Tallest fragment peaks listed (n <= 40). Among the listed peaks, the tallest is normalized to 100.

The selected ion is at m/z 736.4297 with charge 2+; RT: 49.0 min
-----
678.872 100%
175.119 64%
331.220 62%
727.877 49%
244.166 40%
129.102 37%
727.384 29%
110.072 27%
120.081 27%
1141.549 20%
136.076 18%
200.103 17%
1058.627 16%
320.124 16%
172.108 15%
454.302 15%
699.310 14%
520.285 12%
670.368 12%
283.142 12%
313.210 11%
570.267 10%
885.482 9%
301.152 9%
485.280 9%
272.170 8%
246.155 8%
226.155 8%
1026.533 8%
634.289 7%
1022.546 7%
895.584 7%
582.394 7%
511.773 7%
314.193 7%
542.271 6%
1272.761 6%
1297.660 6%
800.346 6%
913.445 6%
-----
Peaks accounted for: y2 = 244.166, y4 = 454.302, y5 = 582.394, y9 = 1058.627, y11 = 1272.761, b2 = 200.103, b3 = 301.152, y1-H2O = 129.102, y2-H2O = 226.155, b3-H2O = 283.142, a2 = 172.108, Imm-Y = 136.076
Putative IDs:
- QATIYEALKPIPK (confidence 0.99)
Chemical formula: C69H114N16O19 | Calculated mass: 1470.8446 Da | Precursor error: +0.2 ppm | Backbone bonds with an ion: 6 of 12 | From protein: DNA endonuclease RBBP8 (Rbbp8, Q80YR6) | Position in protein: 517-529 | Organism: Mus musculus | Neutral mass: 1470.845 Da | Order not shown by the fragments: Q1-A2, Y5-L8, P10-I11, P12-K13

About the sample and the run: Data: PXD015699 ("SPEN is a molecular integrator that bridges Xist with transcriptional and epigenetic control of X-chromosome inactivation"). The analysed material came from Mus musculus. Experimental condition: material: nuclear extract; extract: GFP-trap immunoprecipitate. Protease used: trypsin. Data were collected with HCD fragmentation on Q Exactive HF-X.